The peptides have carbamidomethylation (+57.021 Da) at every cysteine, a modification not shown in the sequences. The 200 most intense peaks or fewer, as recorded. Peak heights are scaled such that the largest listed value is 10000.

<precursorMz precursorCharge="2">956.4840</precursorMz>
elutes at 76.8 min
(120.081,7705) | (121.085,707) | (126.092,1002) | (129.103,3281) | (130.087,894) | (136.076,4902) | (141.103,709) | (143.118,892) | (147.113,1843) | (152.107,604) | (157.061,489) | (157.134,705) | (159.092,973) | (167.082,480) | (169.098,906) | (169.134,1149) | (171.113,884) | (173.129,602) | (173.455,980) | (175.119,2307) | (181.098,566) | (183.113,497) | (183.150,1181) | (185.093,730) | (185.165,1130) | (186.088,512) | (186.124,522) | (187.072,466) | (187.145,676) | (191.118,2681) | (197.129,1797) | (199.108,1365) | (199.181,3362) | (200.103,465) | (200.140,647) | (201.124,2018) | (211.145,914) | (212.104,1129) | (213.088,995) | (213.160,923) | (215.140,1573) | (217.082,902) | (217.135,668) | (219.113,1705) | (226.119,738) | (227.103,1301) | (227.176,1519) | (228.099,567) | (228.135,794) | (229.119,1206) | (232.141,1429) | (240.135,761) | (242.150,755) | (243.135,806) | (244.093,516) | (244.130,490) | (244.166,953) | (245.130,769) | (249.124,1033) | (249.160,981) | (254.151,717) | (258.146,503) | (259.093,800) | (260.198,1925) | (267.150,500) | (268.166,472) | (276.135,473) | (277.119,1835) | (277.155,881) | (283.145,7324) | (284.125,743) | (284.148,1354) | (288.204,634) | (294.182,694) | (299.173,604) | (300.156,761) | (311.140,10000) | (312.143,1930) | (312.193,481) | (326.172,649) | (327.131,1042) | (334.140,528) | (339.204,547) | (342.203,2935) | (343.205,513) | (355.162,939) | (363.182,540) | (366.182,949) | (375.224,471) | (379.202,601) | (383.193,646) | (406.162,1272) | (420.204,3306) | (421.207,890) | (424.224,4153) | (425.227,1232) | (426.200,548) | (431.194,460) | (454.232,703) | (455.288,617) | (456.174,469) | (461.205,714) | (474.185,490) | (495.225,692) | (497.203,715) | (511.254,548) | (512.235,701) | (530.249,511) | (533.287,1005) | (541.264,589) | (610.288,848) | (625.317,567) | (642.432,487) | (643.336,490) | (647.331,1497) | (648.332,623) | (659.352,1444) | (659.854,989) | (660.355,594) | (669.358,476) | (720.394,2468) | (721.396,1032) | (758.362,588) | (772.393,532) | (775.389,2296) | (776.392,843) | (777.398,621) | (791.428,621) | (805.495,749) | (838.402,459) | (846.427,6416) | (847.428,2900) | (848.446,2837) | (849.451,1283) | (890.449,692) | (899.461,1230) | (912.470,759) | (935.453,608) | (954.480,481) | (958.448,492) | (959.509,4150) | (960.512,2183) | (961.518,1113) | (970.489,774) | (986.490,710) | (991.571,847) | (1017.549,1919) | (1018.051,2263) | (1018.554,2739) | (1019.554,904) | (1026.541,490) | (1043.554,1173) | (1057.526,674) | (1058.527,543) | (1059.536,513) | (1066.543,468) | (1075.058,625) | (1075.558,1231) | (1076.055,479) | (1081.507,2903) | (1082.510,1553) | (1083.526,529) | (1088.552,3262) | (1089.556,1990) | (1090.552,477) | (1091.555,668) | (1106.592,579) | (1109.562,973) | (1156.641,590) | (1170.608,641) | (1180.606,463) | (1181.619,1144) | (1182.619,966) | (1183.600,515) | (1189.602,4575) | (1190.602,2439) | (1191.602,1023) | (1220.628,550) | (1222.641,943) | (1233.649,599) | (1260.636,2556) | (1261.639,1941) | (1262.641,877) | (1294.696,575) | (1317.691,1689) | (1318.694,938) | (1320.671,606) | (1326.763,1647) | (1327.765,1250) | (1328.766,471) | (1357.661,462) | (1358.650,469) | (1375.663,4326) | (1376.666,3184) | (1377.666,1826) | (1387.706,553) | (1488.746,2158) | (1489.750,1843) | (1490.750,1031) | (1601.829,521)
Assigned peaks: y(1) +R (175.119) | y(2) +G (232.141) | y(3) +M (363.182) | y(4) +G (420.204) | y(5) +I (533.287) | y(6) +N (647.331) | y(7) +Q (775.389) | y(8) +A (846.427) | y(9) +I (959.509) | y(10) +E (1088.552) | y(11) +T (1189.602) | y(12) +A (1260.636) | y(13) +D (1375.663) | y(14) +I (1488.746) | y(15) +I (1601.829) | b(2) +FY (311.140) | b(3) +I (424.224) | b(9) (1066.543) | y(7)-NH3 (758.362) | y(13)-H2O (1357.661) | y(13)-NH3 (1358.650) | b(8)-H2O (935.453) | a(2) (283.145) | IG-CO internal (143.118) | IG internal (171.113) | DA internal (187.072) | II-CO internal (199.181) | AQ internal (200.103) | NI-CO internal (200.140) | ID-CO internal (201.124) | EI-CO internal (215.140) | II internal (227.176) | NI internal (228.135) | ID internal (229.119) | EI internal (243.135) | YI-CO internal (249.160) | YI internal (277.155) | IDA internal (300.156) | IID internal (342.203) | immonium F (120.081) | immonium Y (136.076) | immonium F isotope (121.085) | a(2) isotope (284.148) | b(2) isotope (312.143) | IID internal isotope (343.205) | y(4) isotope (421.207) | b(3) isotope (425.227) | y(6) isotope (648.332) | y(7) isotope (776.392) | y(7) 2nd isotope (777.398) | y(8) isotope (847.428) | y(9) isotope (960.512) | y(9) 2nd isotope (961.518) | y(10) isotope (1089.556) | y(10) 2nd isotope (1090.552) | y(11) isotope (1190.602) | y(11) 2nd isotope (1191.602) | y(12) isotope (1261.639) | y(12) 2nd isotope (1262.641) | y(13) isotope (1376.666) | y(13) 2nd isotope (1377.666) | y(14) isotope (1489.750) | y(14) 2nd isotope (1490.750)
Ranked matches:
#1 FYIIDATEIAQNIGMGR | confident
Mods: none
Theoretical neutral mass: 1910.9560 Da
Error: -1.4 ppm
Matched intensity: 51%
Bonds covered: 15 of 16
Measured neutral mass: 1910.953 Da
Order not shown by the fragments: F1-Y2

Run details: Proteins were digested with trypsin. Spectra were recorded on Orbitrap Fusion Lumos using HCD fragmentation.